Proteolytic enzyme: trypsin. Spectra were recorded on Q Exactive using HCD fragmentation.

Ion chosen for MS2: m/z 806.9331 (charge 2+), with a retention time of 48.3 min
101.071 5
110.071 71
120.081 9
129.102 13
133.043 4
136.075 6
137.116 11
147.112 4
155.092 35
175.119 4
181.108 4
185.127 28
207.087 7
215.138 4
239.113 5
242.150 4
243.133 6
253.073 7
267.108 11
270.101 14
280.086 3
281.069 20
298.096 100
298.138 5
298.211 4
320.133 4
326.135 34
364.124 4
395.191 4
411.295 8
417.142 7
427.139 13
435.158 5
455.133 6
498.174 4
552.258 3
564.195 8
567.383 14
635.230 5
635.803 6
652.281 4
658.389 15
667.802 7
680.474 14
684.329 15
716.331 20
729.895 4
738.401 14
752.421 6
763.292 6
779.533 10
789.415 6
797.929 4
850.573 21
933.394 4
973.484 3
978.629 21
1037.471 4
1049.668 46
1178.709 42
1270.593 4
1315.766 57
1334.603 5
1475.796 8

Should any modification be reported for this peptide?
Yes, list carbamidomethylation on C2 and a heavy SILAC label on R14.

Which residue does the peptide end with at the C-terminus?
Arginine, written R.

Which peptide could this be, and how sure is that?
  HC[Carbamidomethyl]HEAQAVLGVLLR[Label:13C(6)15N(4)] (99%)

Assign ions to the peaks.
101.071 immonium Q; 110.071 immonium H; 133.043 immonium C(cam); 185.127 y1; 239.113 int(HE-CO); 267.108 int(HE); 270.101 a2; 280.086 b2-H2O; 298.096 b2; 298.211 y2; 411.295 y3; 417.142 b3-H2O; 427.139 int(C[Carbamidomethyl]HE); 435.158 b3; 498.174 int(C[Carbamidomethyl]HEA); 552.258 b10²⁺; 564.195 b4; 567.383 y5; 635.230 b5; 658.389 y12²⁺; 680.474 y6; 729.895 y13-NH3²⁺; 738.401 y13²⁺; 763.292 b6; 779.533 y7; 797.929 parent-H2O²⁺; 850.573 y8; 933.394 b8; 978.629 y9; 1049.668 y10; 1178.709 y11; 1315.766 y12; 1475.796 y13

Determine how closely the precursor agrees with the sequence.
The mass error is -1.6 ppm, as the calculated m/z is 806.9344.